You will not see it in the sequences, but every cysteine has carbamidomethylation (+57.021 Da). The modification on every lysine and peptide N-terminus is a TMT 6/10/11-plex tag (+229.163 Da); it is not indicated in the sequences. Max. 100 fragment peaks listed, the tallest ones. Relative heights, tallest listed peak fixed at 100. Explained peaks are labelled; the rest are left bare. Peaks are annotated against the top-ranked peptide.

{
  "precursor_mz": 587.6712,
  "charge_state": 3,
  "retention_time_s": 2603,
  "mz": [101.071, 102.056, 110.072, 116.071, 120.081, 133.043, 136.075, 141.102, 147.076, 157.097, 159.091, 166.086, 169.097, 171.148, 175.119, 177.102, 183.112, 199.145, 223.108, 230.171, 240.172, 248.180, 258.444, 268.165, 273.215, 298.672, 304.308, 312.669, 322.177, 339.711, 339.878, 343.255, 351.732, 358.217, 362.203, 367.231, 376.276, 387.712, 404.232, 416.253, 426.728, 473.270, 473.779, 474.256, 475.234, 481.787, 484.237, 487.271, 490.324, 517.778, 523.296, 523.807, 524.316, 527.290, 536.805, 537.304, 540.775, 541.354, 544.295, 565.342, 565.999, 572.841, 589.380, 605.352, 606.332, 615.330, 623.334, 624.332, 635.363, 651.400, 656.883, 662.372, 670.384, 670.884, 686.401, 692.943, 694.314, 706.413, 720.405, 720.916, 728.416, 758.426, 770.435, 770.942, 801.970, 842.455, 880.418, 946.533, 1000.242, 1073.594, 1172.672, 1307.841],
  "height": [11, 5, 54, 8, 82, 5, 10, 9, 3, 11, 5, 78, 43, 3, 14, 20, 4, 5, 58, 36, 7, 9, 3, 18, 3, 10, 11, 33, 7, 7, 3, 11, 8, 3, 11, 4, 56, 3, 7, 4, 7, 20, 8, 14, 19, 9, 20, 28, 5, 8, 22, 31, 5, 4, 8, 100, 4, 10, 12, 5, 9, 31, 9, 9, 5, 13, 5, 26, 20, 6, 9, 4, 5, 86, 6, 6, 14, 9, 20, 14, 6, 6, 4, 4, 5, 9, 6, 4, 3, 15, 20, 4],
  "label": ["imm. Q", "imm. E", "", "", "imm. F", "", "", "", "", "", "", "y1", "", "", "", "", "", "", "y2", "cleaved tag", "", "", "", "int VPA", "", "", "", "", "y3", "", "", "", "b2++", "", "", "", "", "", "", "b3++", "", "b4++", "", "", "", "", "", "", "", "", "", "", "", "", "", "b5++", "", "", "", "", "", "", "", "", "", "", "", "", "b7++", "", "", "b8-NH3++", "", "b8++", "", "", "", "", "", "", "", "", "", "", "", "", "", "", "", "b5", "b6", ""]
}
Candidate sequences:
  KDENQVPAVVGF (99%)
Modified residues: only the fixed ones
Chemical formula: C74[13C]8H131N17[15N]2O23
Monoisotopic mass: 1759.9874 Da
Matched intensity: 40%
Cleavages seen: 10 of 11
Neutral mass: 1759.992 Da
Termini: one end was not made by the enzyme
Order taken from the database: K1-D2

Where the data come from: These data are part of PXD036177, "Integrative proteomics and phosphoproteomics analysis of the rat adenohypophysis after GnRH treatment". The sample is from Rattus norvegicus. Recorded for this sample: material: adenohypophysis; multiplexed conditions: negative control and GnRH (gonadorelin) treated. The protease used was trypsin. Acquired on Q Exactive HF with HCD.